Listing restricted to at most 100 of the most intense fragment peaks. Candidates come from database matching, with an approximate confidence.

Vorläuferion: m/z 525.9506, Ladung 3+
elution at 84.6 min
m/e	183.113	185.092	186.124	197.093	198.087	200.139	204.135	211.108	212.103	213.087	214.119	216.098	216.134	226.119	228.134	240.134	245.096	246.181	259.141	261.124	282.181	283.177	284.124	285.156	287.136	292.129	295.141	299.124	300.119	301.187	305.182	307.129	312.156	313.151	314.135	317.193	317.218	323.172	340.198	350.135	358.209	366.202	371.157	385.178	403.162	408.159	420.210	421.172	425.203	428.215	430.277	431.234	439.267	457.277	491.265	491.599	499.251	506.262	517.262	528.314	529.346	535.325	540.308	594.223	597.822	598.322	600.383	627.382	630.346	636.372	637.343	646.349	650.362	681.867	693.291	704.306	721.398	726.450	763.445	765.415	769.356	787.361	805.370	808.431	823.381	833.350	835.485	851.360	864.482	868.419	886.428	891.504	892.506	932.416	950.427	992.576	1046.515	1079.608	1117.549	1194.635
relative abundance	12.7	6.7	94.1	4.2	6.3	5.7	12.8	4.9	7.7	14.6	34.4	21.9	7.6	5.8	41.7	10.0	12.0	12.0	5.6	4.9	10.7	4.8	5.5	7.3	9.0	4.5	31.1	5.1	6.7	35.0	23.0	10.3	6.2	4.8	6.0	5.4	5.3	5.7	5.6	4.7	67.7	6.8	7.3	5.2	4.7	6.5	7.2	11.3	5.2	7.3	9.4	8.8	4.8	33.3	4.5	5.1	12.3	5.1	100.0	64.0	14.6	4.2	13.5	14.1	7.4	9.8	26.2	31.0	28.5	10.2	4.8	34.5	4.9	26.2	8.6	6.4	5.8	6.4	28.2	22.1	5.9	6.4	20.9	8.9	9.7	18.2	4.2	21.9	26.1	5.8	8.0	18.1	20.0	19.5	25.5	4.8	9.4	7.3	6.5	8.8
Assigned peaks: 186.124 = a2+ | 197.093 = b2-NH3+ | 214.119 = b2+ | 246.181 = y2+ | 284.124 = internal-APD | 285.156 = b3+ | 300.119 = internal-PDS | 317.218 = y3+ | 371.157 = internal-APDS | 428.215 = internal-PDSK | 431.234 = y12+++ | 535.325 = y5+ | 540.308 = y10++ | 597.822 = y11++ | 598.322 = y11++ 13C | 636.372 = y6+ | 637.343 = y12-H2O++ | 646.349 = y12++ | 681.867 = y13++ | 765.415 = y7+ | 864.482 = y8+ | 992.576 = y9+ | 1079.608 = y10+ | 1194.635 = y11+
Match: NVAPDSKVETFAAVK (99%)
Modified residues: none | Formula: C70H114N18O23 | Monoisotopic mass: 1574.8304 Da | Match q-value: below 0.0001 | Observed mass: 1574.830 Da | Stretches of unproven order: N1-V2, F11-A12, V14-K15
Probably mixed in: EKPM[+15.9949]YGEVVAVGPGK (3+, m/z 526.27): 204.135 = y2+ | 301.187 = y3+ | 358.209 = y4+ | 457.277 = y5+ | 528.314 = y6+ | 627.382 = y7+ | 726.450 = y8+ | 851.360 = b7+ | 950.427 = b8+

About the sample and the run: Taxonomy: Chlorobaculum tepidum TLS. Recorded for this sample: material: whole cell lysate; time: 40 hours post incubation. The sample was digested using trypsin. Fragmentation used: HCD.